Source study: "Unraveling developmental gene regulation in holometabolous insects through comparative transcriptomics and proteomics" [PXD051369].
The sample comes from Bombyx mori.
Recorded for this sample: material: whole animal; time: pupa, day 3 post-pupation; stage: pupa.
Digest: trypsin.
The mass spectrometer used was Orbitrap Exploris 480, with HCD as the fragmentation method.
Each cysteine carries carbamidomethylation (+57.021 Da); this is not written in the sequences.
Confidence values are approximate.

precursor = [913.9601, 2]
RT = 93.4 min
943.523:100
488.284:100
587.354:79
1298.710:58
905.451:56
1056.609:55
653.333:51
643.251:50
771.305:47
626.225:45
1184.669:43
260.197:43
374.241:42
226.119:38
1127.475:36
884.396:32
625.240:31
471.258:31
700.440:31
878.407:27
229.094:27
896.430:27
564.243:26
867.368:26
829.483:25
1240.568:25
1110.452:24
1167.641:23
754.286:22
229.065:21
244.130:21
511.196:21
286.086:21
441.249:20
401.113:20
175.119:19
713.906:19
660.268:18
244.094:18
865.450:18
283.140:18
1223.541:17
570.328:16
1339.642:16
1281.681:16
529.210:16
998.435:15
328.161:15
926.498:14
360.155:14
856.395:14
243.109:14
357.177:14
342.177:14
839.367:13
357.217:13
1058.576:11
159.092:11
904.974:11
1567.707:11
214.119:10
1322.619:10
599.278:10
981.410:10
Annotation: y2+ +LK at 260.197, y3+ +N at 374.241, y4+ +N at 488.284, y5+ +V at 587.354, y6+ +I at 700.440, y7+ +E at 829.483, y8+ +N at 943.523, y9+ +I at 1056.609, y10+ +Q at 1184.669, y11+ +N at 1298.710, y12++ +K at 713.906, b2+ +MN(-nh3) at 229.065, b3+ +G at 286.086, b4+ +D at 401.113, b5+ +K at 529.210, b6+ +N at 643.251, b7+ +Q at 771.305, b8+ +I at 884.396, b9+ +N at 998.435, b10+ +E at 1127.475, b10++ at 564.243, b11+ +I at 1240.568, b12+ +V at 1339.642, b14+ +NN at 1567.707, y3-NH3+ at 357.217, y4-NH3+ at 471.258, y5-NH3+ at 570.328, y8-NH3+ at 926.498, y10-NH3+ at 1167.641, y11-NH3+ at 1281.681, b5-H2O+ at 511.196, b6-H2O+ at 625.240, b6-NH3+ at 626.225, b7-NH3+ at 754.286, b8-NH3+ at 867.368, b9-NH3+ at 981.410, b10-NH3+ at 1110.452, b11-NH3+ at 1223.541, b12-NH3+ at 1322.619, a8+ at 856.395, p-NH3++ at 905.451, int VN at 214.119, int NN at 229.094, int NQ at 243.109, int NE at 244.094, int DK at 244.130, int VNN at 328.161, int NNL at 342.177, int INE at 357.177, int IVNN at 441.249
Candidates:
1. MN(-nh3)GDKNQINEIVNNLK (75%)
Observed mass: 1825.906 Da